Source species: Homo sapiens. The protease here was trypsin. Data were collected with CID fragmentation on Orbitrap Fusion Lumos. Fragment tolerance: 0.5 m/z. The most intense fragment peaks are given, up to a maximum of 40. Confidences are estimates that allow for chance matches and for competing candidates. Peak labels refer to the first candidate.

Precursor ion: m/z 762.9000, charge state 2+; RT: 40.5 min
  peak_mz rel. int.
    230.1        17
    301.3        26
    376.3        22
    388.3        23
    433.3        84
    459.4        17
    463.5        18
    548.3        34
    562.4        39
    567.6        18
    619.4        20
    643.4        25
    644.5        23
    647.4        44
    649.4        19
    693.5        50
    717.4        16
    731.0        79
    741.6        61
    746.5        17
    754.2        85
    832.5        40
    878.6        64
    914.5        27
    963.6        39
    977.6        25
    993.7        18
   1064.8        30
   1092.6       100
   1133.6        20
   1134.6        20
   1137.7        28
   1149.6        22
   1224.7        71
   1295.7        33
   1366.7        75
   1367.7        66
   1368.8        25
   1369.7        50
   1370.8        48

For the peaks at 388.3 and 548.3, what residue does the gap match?
With a residue mass of 160.0, cysteine (C) with carbamidomethylation matches the gap of 160.0.

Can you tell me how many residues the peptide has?
The peptide is 10 residues long.

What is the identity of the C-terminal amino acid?
K = lysine.

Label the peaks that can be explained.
{"301.3": "b(1)", "376.3": "y(1)", "388.3": "b(2)", "433.3": "y(2)", "548.3": "b(3)", "562.4": "y(3)", "619.4": "a(4)", "647.4": "b(4)", "693.5": "y(4)", "746.5": "y(5)-H2O", "754.2": "precursor-H2O²⁺", "832.5": "b(6)", "878.6": "y(6)", "963.6": "b(7)", "977.6": "y(7)", "1092.6": "b(8)", "1137.7": "y(8)", "1149.6": "b(9)", "1224.7": "y(9)"}

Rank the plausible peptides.
[TMT6plex]-ASC[Carbamidomethyl]VNAMEGK[TMT6plex] (99%)

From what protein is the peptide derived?
Rho-related GTP-binding protein RhoH (RHOH, Q15669), residues 128 to 137.